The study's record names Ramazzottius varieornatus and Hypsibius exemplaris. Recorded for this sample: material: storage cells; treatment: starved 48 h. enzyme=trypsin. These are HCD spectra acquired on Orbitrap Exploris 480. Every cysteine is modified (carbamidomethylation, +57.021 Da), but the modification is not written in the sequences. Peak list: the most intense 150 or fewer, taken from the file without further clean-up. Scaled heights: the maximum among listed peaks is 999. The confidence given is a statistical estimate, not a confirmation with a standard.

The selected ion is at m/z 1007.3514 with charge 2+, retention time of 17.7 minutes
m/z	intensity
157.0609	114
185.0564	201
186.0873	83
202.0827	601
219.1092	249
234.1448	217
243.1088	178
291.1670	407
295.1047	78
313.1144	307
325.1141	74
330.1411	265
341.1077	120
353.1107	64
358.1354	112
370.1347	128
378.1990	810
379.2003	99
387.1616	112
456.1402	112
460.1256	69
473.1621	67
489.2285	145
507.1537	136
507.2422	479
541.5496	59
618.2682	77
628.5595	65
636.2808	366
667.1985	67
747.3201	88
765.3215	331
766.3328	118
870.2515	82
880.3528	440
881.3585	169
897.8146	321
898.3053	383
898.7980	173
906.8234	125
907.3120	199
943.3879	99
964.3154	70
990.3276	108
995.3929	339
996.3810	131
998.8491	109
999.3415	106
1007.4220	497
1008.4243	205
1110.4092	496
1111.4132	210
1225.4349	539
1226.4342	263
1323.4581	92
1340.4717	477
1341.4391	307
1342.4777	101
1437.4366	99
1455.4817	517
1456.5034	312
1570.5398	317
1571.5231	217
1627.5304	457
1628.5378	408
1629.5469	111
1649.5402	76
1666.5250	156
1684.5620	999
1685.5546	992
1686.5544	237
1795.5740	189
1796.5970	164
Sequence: SNQGGDDDDDDDEEESGSK
Confidence: 99%
Mods: none
Formula: C73H108N22O45
Calculated mass: 2012.6839 Da
Precursor mass error: +2.2 ppm
Bonds covered: 15 of 18
Neutral mass: 2012.688 Da
Stretches of unproven order: S1-N2, G5-D6, S18-K19
Ions assigned: [(234.1448, "y2"), (291.1670, "y3"), (378.1990, "y4"), (507.2422, "y5"), (636.2808, "y6"), (765.3215, "y7"), (880.3528, "y8"), (995.3929, "y9"), (1110.4092, "y10"), (1225.4349, "y11"), (1340.4717, "y12"), (1455.4817, "y13"), (1627.5304, "y15"), (1684.5620, "y16"), (906.8234, "y17++"), (202.0827, "b2"), (330.1411, "b3"), (387.1616, "b4"), (489.2285, "y5-H2O"), (618.2682, "y6-H2O"), (747.3201, "y7-H2O"), (1795.5740, "y17-NH3"), (897.8146, "y17-H2O++"), (898.3053, "y17-NH3++"), (185.0564, "b2-NH3"), (313.1144, "b3-NH3"), (370.1347, "b4-NH3"), (998.8491, "parent-NH3++"), (186.0873, "int QG"), (243.1088, "int NQ"), (358.1354, "int QGGD"), (379.2003, "y4 isotope"), (881.3585, "y8 isotope"), (1111.4132, "y10 isotope"), (1226.4342, "y11 isotope"), (1628.5378, "y15 isotope"), (1629.5469, "y15 2nd isotope"), (1685.5546, "y16 isotope"), (1686.5544, "y16 2nd isotope")]